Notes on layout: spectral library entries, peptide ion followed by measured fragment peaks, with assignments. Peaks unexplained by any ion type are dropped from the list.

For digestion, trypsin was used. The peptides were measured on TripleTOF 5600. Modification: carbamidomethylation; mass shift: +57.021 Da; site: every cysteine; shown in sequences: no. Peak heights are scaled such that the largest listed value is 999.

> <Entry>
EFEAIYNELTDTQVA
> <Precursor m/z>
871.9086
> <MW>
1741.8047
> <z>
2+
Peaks
249.128:108 <a2> | 259.109:142 <b2-H2O> | 300.150:90 <y3-NH3> | 388.154:256 <b3-H2O> | 406.162:237 <b3> |
418.226:88 <y4> | 459.189:345 <b4-H2O> | 477.199:525 <b4> | 572.274:217 <b5-H2O> | 590.286:694 <b5> |
634.302:276 <y6> | 747.393:243 <y7> | 753.341:507 <b6> | 863.411:210 <parent-NH3++> | 867.380:121 <b7> |
978.422:150 <b8-H2O> | 979.396:114 <b8-NH3> | 996.435:472 <b8> | 1109.518:350 <b9> | 1153.550:431 <y10> |
1192.535:169 <b10-H2O> | 1210.570:103 <b10> | 1426.610:110 <b12> | 1554.685:216 <b13> | 1653.770:999 <b14> |
1742.814:615 <parent>
//
ID confidence: 0.99

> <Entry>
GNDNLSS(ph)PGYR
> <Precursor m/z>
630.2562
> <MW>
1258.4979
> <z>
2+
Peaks
155.048:45 <b2-NH3> | 175.118:109 <y1> | 270.075:88 <b3-NH3> | 287.097:140 <b3> | 318.146:45 <internal PGY> |
321.157:52 <y2-NH3> | 338.184:46 <y2> | 384.120:168 <b4-NH3> | 401.144:99 <b4> | 475.235:101 <y4-NH3> |
492.258:999 <y4> | 497.204:180 <b5-NH3> | 514.230:169 <b5> | 561.283:216 <y5-H3PO4> | 584.235:107 <b6-NH3> |
601.260:43 <b6> | 621.742:56 <parent-NH3++> | 648.310:718 <y6-H3PO4> | 659.257:171 <y5> | 746.288:533 <y6> |
761.401:124 <y7-H3PO4> | 859.375:138 <y7> | 875.429:71 <y8-H3PO4> | 973.424:138 <y8> | 990.452:68 <y9-H3PO4> |
1088.456:99 <y9>
//
ID confidence: 0.99

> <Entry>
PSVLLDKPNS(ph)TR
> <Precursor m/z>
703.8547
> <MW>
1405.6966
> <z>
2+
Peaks
167.083:28 <b2-H2O> | 185.091:29 <b2> | 266.152:75 <b3-H2O> | 276.165:69 <y2> | 284.161:101 <b3> |
345.185:12 <y3-H3PO4> | 369.248:44 <a4> | 397.242:55 <b4> | 482.331:20 <a5> | 510.327:21 <b5> |
513.293:25 <y9-H3PO4++> | 556.282:165 <y5-H3PO4> | 625.353:44 <b6> | 654.257:43 <y5> | 654.867:444 <parent-H3PO4++> |
684.380:216 <y6-H3PO4> | 753.446:28 <b7> | 799.408:107 <y7-H3PO4> | 897.383:30 <y7> | 912.485:120 <y8-H3PO4> |
1010.461:32 <y8> | 1025.573:85 <y9-H3PO4> | 1033.568:24 <b10-H3PO4> | 1134.619:14 <b11-H3PO4> | 1211.672:15 <y11-H3PO4> |
1406.702:999 <parent>
//
ID confidence: 0.98

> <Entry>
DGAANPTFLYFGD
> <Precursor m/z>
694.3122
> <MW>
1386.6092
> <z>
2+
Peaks
120.081:999 <Imm-F> | 136.074:261 <Imm-Y> | 145.061:130 <a2> | 205.099:174 <internal FG> | 216.096:217 <a3> |
244.091:348 <b3> | 283.143:348 <internal ANP> | 338.133:611 <y3> | 412.145:207 <b5-NH3> | 429.174:391 <b5> |
501.207:398 <y4> | 614.279:350 <y5> | 627.273:342 <b7> | 685.303:174 <parent-H2O++> | 685.795:174 <parent-NH3++> |
756.330:217 <b8-H2O> | 757.316:217 <b8-NH3> | 774.329:437 <b8> | 887.433:565 <b9> | 959.462:348 <y8> |
1050.493:739 <b10> | 1197.563:307 <b11>
//
ID confidence: 0.99